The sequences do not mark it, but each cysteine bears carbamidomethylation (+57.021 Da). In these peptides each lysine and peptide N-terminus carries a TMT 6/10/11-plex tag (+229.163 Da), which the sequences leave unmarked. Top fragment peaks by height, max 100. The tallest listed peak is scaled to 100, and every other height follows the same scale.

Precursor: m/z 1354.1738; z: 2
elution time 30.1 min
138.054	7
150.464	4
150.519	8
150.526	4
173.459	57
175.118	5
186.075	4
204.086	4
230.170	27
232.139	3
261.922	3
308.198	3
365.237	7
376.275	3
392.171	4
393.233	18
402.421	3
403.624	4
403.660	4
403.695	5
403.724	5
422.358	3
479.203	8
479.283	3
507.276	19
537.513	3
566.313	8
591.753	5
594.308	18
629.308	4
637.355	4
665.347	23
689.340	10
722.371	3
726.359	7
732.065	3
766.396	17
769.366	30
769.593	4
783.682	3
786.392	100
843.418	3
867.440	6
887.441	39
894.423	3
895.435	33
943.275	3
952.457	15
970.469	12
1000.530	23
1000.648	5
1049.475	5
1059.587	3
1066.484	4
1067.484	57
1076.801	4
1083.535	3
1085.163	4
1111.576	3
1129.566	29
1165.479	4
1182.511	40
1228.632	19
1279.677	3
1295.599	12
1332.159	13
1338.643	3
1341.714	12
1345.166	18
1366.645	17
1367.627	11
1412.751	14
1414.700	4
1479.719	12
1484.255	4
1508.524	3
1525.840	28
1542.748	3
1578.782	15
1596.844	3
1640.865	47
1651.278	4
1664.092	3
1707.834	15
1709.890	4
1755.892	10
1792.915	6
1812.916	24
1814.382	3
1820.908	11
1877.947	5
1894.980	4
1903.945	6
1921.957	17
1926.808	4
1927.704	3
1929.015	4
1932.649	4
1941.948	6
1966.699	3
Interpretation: YNSATEGN[Deamidated]DIALVEITPPISCGR
Probability: 99%
PTMs: deamidation on N8; Chemical formula: C113[13C]4H188N29[15N]O41S; Error: -1.6 ppm; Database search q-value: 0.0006; Species: Homo sapiens; Neutral mass: 2706.333 Da
Annotation:
175.118	y1
230.170	whole tag
232.139	y2
308.198	int. PPI
365.237	a1
392.171	y3
393.233	b1
479.203	y4
479.283	a2
507.276	b2
566.313	a3
594.308	b3
665.347	b4
689.340	y6
766.396	b5
769.366	y7-NH3
786.392	y7
867.440	a6
887.441	y8
895.435	b6
952.457	b7
1000.530	y9
1049.475	b8-H2O
1067.484	b8
1129.566	y10
1165.479	b9-NH3
1182.511	b9
1228.632	y11
1295.599	b10
1341.714	y12
1345.166	precursor-H2O 2+
1412.751	y13
1479.719	b12
1525.840	y14
1578.782	b13
1640.865	y15
1707.834	b14
1755.892	y16
1792.915	a15
1812.916	y17
1820.908	b15
1903.945	b16-H2O
1921.957	b16
1941.948	y18

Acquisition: Sample organism: Homo sapiens. Conditions of this sample: material: sperm from semen; clinical group: normal. Digest: trypsin. Spectra were acquired by HCD fragmentation; the instrument was Orbitrap Fusion.